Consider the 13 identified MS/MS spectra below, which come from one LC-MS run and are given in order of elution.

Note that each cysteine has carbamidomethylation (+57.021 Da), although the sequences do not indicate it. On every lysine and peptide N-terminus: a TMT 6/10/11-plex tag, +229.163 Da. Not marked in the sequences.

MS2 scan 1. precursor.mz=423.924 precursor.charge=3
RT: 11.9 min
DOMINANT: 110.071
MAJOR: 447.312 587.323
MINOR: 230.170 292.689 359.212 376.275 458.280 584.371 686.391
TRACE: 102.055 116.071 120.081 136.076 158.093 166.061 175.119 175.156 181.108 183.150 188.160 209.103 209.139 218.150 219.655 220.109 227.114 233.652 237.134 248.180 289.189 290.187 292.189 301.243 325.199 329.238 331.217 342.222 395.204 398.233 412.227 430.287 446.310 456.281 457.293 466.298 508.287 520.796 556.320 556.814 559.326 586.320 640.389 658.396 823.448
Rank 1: EVEVHAK
Posterior probability: 0.99
Theoretical neutral mass: 1268.7494 Da | Intensity explained: 88% | From protein: pre-rRNA 2'-O-ribose RNA methyltransferase FTSJ3 (FTSJ3, Q5ZKM1) | Location: 219-225 | Protein's organism: Gallus gallus
Ion assignments: [(376.275, "y1"), (447.312, "y2"), (584.371, "y3"), (292.689, "y3^2"), (342.222, "y4^2"), (456.281, "y6^2"), (359.212, "b1"), (458.280, "b2"), (587.323, "b3"), (686.391, "b4"), (823.448, "b5"), (412.227, "b5^2"), (398.233, "y5-17^2"), (331.217, "a1"), (430.287, "a2"), (559.326, "a3"), (658.396, "a4"), (181.108, "int. HA-28"), (209.103, "int. HA"), (209.139, "int. VH-28"), (237.134, "int. VH"), (102.055, "Imm-E"), (110.071, "Imm-H"), (230.170, "cleaved tag")]

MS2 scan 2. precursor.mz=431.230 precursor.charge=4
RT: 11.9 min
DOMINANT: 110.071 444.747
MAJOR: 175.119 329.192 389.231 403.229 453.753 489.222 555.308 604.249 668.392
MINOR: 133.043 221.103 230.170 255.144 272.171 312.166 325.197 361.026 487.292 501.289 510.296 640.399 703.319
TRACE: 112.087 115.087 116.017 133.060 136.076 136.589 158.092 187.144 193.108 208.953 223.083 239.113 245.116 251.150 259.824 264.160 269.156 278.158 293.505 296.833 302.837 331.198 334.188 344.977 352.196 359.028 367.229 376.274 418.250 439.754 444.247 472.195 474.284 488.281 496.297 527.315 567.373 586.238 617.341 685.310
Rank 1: TSHIHTLVDCGPR
Posterior probability: 0.99
Theoretical neutral mass: 1720.8882 Da | Intensity explained: 78% | From protein: Complement factor H (CFH, A0A8V0YEL1) | Location: 512-524 | Protein's organism: Gallus gallus
Ion assignments: [(175.119, "y1"), (272.171, "y2"), (136.589, "y2^2"), (329.192, "y3"), (489.222, "y4"), (245.116, "y4^2"), (604.249, "y5"), (703.319, "y6"), (418.250, "b2"), (555.308, "b3"), (278.158, "b3^2"), (668.392, "b4"), (403.229, "b5^2"), (269.156, "b5^3"), (453.753, "b6^2"), (302.837, "b6^3"), (510.296, "b7^2"), (617.341, "b9^2"), (158.092, "y1-17"), (255.144, "y2-17"), (312.166, "y3-17"), (472.195, "y4-17"), (586.238, "y5-18"), (685.310, "y6-18"), (444.747, "b6-18^2"), (501.289, "b7-18^2"), (527.315, "a3"), (640.399, "a4"), (221.103, "int. HT-18"), (239.113, "int. HT"), (251.150, "int. HI"), (334.188, "int. IHT-18"), (352.196, "int. IHT"), (110.071, "Imm-H"), (112.087, "Imm-R-17"), (133.043, "Imm-C(cam)"), (230.170, "cleaved tag")]

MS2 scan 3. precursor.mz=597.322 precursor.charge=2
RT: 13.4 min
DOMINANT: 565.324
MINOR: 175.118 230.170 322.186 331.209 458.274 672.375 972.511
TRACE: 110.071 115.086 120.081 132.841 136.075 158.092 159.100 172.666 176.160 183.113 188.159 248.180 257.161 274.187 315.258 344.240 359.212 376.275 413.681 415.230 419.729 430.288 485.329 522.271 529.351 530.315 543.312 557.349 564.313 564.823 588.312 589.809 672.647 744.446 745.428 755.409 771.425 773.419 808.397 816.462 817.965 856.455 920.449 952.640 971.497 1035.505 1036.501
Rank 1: EVVDTM[+15.9949]VR
Posterior probability: 0.99
Theoretical neutral mass: 1192.6325 Da | Intensity explained: 63% | From protein: Protein argonaute-4 (AGO4, A0A1D5PZS8) | Location: 63-70 | Protein's organism: Gallus gallus
Ion assignments: [(175.118, "y1"), (274.187, "y2"), (522.271, "y4"), (359.212, "b1"), (458.274, "b2"), (557.349, "b3"), (672.375, "b4"), (773.419, "b5"), (920.449, "b6"), (158.092, "y1-17"), (257.161, "y2-17"), (755.409, "b5-18"), (856.455, "b6-64"), (430.288, "a2"), (529.351, "a3"), (745.428, "a5"), (565.324, "parent-64^2"), (588.312, "parent-18^2"), (230.170, "cleaved tag")]

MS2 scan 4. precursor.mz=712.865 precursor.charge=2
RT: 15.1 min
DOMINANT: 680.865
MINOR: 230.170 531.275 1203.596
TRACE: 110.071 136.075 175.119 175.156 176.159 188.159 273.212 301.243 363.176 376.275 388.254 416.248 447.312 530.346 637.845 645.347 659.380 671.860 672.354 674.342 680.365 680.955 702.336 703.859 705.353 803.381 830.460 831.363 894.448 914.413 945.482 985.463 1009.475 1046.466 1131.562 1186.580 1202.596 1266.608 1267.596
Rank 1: WDGNEM[+15.9949]AK
Posterior probability: 0.90
Theoretical neutral mass: 1423.7171 Da | Intensity explained: 68%
Ion assignments: [(376.275, "y1"), (447.312, "y2"), (894.448, "y6"), (1009.475, "y7"), (416.248, "b1"), (531.275, "b2"), (702.336, "b4"), (530.346, "y3-64"), (830.460, "y6-64"), (945.482, "y7-64"), (914.413, "b6-64"), (388.254, "a1"), (674.342, "a4"), (680.865, "parent-64^2"), (703.859, "parent-18^2"), (230.170, "cleaved tag")]

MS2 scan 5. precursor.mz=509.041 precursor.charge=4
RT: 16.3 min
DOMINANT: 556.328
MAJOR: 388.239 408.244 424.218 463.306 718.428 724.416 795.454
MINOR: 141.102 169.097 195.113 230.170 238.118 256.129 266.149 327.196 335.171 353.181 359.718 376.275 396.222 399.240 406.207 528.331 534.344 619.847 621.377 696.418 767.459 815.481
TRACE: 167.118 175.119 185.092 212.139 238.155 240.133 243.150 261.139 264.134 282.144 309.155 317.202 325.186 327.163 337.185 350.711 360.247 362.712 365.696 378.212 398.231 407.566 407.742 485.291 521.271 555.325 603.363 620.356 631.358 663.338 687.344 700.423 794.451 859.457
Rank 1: SAPAPAAPPASAPPSASK
Posterior probability: 0.99
Theoretical neutral mass: 2032.1359 Da | Intensity explained: 82% | From protein: Eukaryotic translation initiation factor 3 subunit A (EIF3A, A0A8V0XE72) | Location: 1338-1355 | Protein's organism: Gallus gallus
Ion assignments: [(376.275, "y1"), (463.306, "y2"), (534.344, "y3"), (621.377, "y4"), (718.428, "y5"), (359.718, "y5^2"), (815.481, "y6"), (408.244, "y6^2"), (619.847, "y11^2"), (317.202, "b1"), (388.239, "b2"), (485.291, "b3"), (556.328, "b4"), (724.416, "b6"), (795.454, "b7"), (603.363, "y4-18"), (700.423, "y5-18"), (350.711, "y5-18^2"), (399.240, "y6-18^2"), (360.247, "a2"), (528.331, "a4"), (696.418, "a6"), (767.459, "a7"), (141.102, "int. AP-28"), (167.118, "int. PP-28"), (169.097, "int. AP"), (185.092, "int. PS"), (195.113, "int. PP"), (238.118, "int. PAS-18"), (240.133, "int. APA"), (256.129, "int. PAS"), (264.134, "int. PPS-18"), (266.149, "int. PAP"), (282.144, "int. PPS"), (327.163, "int. PASA"), (337.185, "int. APAP"), (353.181, "int. PPAS"), (424.218, "int. PPASA"), (521.271, "int. PPASAP"), (230.170, "cleaved tag")]

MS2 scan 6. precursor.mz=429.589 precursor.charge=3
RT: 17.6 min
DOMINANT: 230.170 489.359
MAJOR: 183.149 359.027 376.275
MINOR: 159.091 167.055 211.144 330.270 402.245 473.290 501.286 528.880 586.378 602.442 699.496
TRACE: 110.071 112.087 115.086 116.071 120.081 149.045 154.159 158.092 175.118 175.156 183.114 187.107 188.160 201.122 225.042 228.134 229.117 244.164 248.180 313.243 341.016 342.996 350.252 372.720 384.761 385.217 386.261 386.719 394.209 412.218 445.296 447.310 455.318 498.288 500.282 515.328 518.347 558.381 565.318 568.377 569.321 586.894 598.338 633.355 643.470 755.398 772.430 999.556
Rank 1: REAWIGGLR
Posterior probability: 0.90
Theoretical neutral mass: 1285.7458 Da | Intensity explained: 26%
Ion assignments: [(175.118, "y1"), (402.245, "y4"), (515.328, "y5"), (772.430, "b4"), (386.719, "b4^2"), (999.556, "b7"), (500.282, "b7^2"), (158.092, "y1-17"), (385.217, "y4-17"), (498.288, "b2-17"), (569.321, "b3-17"), (755.398, "b4-17"), (112.087, "Imm-R-17"), (159.091, "Imm-W"), (230.170, "cleaved tag")]
Probable co-eluting peptide: ATALPLLK/3 at m/z 428.96, with y1 376.275, b3 473.290, y2 489.359, b4 586.378, y3 602.442, y4 699.496

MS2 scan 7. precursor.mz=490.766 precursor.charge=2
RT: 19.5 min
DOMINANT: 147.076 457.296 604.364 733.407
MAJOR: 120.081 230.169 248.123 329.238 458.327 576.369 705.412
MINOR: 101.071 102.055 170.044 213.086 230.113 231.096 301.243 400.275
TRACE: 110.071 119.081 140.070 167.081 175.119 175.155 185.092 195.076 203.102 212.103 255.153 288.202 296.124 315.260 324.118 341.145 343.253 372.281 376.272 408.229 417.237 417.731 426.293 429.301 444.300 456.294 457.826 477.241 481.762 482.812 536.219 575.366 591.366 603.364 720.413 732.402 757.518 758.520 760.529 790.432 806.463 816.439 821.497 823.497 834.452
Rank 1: VAGFETQ
Posterior probability: 0.99
Theoretical neutral mass: 979.5178 Da | Intensity explained: 75% | From protein: Cytotoxic granule associated RNA binding protein TIA1 (TIA1, A0A8V0Z7W1) | Location: 421-427 | Protein's organism: Gallus gallus
Ion assignments: [(147.076, "y1"), (248.123, "y2"), (329.238, "b1"), (400.275, "b2"), (457.296, "b3"), (604.364, "b4"), (733.407, "b5"), (834.452, "b6"), (230.113, "y2-18"), (231.096, "y2-17"), (816.439, "b6-18"), (301.243, "a1"), (372.281, "a2"), (429.301, "a3"), (576.369, "a4"), (705.412, "a5"), (806.463, "a6"), (481.762, "parent-18^2"), (101.071, "Imm-Q"), (102.055, "Imm-E"), (120.081, "Imm-F"), (230.169, "cleaved tag")]

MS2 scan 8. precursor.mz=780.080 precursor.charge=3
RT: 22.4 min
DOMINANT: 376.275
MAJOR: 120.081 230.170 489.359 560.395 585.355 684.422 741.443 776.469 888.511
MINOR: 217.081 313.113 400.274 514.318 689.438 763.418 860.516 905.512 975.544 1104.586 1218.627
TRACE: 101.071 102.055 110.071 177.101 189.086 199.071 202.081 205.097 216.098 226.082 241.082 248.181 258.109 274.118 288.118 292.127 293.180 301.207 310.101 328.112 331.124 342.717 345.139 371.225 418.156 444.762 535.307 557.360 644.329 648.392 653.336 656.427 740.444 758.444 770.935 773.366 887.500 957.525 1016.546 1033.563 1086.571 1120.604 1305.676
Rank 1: AVNAVGFSENSQESEAIK
Posterior probability: 0.99
Theoretical neutral mass: 2337.2218 Da | Intensity explained: 89%
Ion assignments: [(376.275, "y1"), (489.359, "y2"), (560.395, "y3"), (689.438, "y4"), (776.469, "y5"), (905.512, "y6"), (1033.563, "y7"), (1120.604, "y8"), (301.207, "b1"), (400.274, "b2"), (514.318, "b3"), (585.355, "b4"), (684.422, "b5"), (741.443, "b6"), (888.511, "b7"), (975.544, "b8"), (1104.586, "b9"), (1218.627, "b10"), (887.500, "y6-18"), (1016.546, "y7-17"), (957.525, "b8-18"), (1086.571, "b9-18"), (557.360, "a4"), (656.427, "a5"), (860.516, "a7"), (177.101, "int. GF-28"), (189.086, "int. SE-28"), (199.071, "int. SE-18"), (202.081, "int. NS"), (205.097, "int. GF"), (216.098, "int. SQ"), (217.081, "int. SE"), (258.109, "int. QE"), (274.118, "int. GFS-18"), (288.118, "int. SEA"), (292.127, "int. GFS"), (313.113, "int. SEN-18"), (331.124, "int. SEN"), (345.139, "int. SQE"), (418.156, "int. SENS"), (101.071, "Imm-Q"), (102.055, "Imm-E"), (120.081, "Imm-F"), (230.170, "cleaved tag")]

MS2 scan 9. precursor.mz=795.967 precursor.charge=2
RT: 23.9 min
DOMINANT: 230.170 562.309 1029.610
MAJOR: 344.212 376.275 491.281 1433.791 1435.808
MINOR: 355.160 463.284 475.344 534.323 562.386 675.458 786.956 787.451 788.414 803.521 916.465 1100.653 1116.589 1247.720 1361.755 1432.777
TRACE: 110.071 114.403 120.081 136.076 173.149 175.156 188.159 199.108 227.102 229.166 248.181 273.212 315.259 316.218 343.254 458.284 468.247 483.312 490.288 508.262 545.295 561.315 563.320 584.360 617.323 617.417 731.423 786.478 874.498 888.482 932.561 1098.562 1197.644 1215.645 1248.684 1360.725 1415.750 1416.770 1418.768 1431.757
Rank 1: NFAPEQLSVK
Posterior probability: 0.99
Theoretical neutral mass: 1589.9183 Da | Intensity explained: 63%
Ion assignments: [(376.275, "y1"), (475.344, "y2"), (675.458, "y4"), (803.521, "y5"), (932.561, "y6"), (1029.610, "y7"), (1100.653, "y8"), (1247.720, "y9"), (344.212, "b1"), (491.281, "b2"), (788.414, "b5"), (916.465, "b6"), (1116.589, "b8"), (1215.645, "b9"), (545.295, "b3-17"), (1197.644, "b9-18"), (316.218, "a1"), (463.284, "a2"), (534.323, "a3"), (888.482, "a6"), (786.956, "parent-18^2"), (787.451, "parent-17^2"), (199.108, "int. PE-28"), (227.102, "int. PE"), (355.160, "int. PEQ"), (468.247, "int. PEQL"), (120.081, "Imm-F"), (230.170, "cleaved tag")]

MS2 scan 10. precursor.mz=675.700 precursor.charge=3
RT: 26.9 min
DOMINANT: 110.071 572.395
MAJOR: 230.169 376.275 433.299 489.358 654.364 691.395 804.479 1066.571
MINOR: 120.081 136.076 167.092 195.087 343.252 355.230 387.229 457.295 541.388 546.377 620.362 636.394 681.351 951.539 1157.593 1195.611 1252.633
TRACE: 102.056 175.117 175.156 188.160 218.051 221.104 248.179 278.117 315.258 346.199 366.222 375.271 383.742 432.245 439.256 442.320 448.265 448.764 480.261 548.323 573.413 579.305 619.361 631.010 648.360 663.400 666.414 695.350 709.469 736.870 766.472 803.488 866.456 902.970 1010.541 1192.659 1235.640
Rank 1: LNYAIFDEGHM[+15.9949]LK
Posterior probability: 0.99
Theoretical neutral mass: 2024.0807 Da | Intensity explained: 76% | From protein: DNA helicase (SMARCAD1, A0A8V0XPD1) | Location: 623-635 | Protein's organism: Gallus gallus
Ion assignments: [(376.275, "y1"), (489.358, "y2"), (636.394, "y3"), (387.229, "y4^2"), (480.261, "y6^2"), (343.252, "b1"), (457.295, "b2"), (620.362, "b3"), (691.395, "b4"), (804.479, "b5"), (951.539, "b6"), (1066.571, "b7"), (1195.611, "b8"), (1252.633, "b9"), (695.350, "b10^2"), (572.395, "y3-64"), (619.361, "y3-17"), (355.230, "y4-64^2"), (766.472, "y5-64"), (448.265, "y6-64^2"), (1010.541, "y7-64"), (315.258, "a1"), (663.400, "a4"), (654.364, "parent-64^3"), (167.092, "int. GH-28"), (195.087, "int. GH"), (102.056, "Imm-E"), (110.071, "Imm-H"), (120.081, "Imm-F"), (136.076, "Imm-Y"), (230.169, "cleaved tag"), (448.764, "y6-64^2 isotope")]

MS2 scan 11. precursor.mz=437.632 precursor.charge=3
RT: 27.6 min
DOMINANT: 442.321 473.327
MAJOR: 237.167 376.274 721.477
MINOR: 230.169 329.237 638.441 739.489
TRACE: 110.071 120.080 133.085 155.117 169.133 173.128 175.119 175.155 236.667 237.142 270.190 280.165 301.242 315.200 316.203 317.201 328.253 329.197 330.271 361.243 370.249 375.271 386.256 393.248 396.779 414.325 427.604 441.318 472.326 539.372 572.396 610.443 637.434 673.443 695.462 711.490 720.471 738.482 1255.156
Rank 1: VLPVTVPK
Posterior probability: 0.99
Theoretical neutral mass: 1309.8739 Da | Intensity explained: 83%
Ion assignments: [(376.274, "y1"), (473.327, "y2"), (237.167, "y2^2"), (572.396, "y3"), (673.443, "y4"), (329.237, "b1"), (442.321, "b2"), (539.372, "b3"), (638.441, "b4"), (739.489, "b5"), (721.477, "b5-18"), (301.242, "a1"), (414.325, "a2"), (610.443, "a4"), (711.490, "a5"), (230.169, "cleaved tag")]

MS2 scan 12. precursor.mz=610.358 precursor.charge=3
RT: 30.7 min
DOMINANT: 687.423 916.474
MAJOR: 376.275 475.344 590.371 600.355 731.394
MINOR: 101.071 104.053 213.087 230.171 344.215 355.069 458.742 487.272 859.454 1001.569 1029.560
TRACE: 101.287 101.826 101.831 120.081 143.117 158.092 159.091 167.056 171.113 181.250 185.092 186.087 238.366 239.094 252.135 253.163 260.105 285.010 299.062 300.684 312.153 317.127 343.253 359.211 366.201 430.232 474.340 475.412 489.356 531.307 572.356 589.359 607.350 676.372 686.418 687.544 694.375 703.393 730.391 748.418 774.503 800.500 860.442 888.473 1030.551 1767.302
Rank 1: EQLMQGLLPDVK
Posterior probability: 0.99
Theoretical neutral mass: 1828.0534 Da | Intensity explained: 79% | From protein: Structural maintenance of chromosomes flexible hinge domain-containing protein 1 (SMCHD1, A0A8V0X257) | Location: 1101-1112 | Protein's organism: Gallus gallus
Ion assignments: [(376.275, "y1"), (475.344, "y2"), (590.371, "y3"), (687.423, "y4"), (344.215, "y4^2"), (800.500, "y5"), (359.211, "b1"), (487.272, "b2"), (600.355, "b3"), (731.394, "b4"), (859.454, "b5"), (916.474, "b6"), (1029.560, "b7"), (572.356, "a3"), (1001.569, "a7"), (143.117, "int. GL-28"), (158.092, "int. QG-28"), (171.113, "int. GL"), (185.092, "int. PD-28"), (186.087, "int. QG"), (213.087, "int. PD"), (260.105, "int. MQ"), (312.153, "int. PDV"), (317.127, "int. MQG"), (101.071, "Imm-Q"), (104.053, "Imm-M"), (230.171, "cleaved tag")]

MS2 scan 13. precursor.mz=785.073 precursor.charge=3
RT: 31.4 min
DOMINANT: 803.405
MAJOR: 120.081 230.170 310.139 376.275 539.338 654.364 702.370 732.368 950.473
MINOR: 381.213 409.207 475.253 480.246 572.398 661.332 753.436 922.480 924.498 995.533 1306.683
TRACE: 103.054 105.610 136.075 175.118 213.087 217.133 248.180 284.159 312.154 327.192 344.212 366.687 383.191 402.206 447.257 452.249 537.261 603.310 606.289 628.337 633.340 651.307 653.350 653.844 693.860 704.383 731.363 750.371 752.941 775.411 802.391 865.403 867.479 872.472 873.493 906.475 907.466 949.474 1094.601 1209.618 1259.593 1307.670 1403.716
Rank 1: NMWAAFPPDVAGNVDYK
Posterior probability: 0.99
Theoretical neutral mass: 2352.1978 Da | Intensity explained: 84%
Ion assignments: [(376.275, "y1"), (539.338, "y2"), (654.364, "y3"), (753.436, "y4"), (867.479, "y5"), (924.498, "y6"), (995.533, "y7"), (1094.601, "y8"), (1209.618, "y9"), (1306.683, "y10"), (653.844, "y10^2"), (702.370, "y11^2"), (344.212, "b1"), (475.253, "b2"), (661.332, "b3"), (732.368, "b4"), (803.405, "b5"), (950.473, "b6"), (907.466, "y6-17"), (693.860, "y11-17^2"), (447.257, "a2"), (633.340, "a3"), (775.411, "a5"), (922.480, "a6"), (213.087, "int. PD"), (310.139, "int. PPD"), (312.154, "int. PDV"), (383.191, "int. PDVA"), (409.207, "int. PPDV"), (480.246, "int. PPDVA"), (120.081, "Imm-F"), (136.075, "Imm-Y"), (230.170, "cleaved tag")]

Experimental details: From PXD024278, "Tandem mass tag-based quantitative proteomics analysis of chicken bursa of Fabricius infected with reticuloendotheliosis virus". Sample: Gallus gallus. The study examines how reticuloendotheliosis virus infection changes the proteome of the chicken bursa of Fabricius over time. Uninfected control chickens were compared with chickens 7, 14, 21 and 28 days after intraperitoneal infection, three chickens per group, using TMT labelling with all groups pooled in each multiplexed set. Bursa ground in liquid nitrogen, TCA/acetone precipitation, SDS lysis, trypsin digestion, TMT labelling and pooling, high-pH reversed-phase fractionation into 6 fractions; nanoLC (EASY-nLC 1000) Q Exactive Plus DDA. Digestion: trypsin. Instrument = Q Exactive Plus; fragmentation = HCD.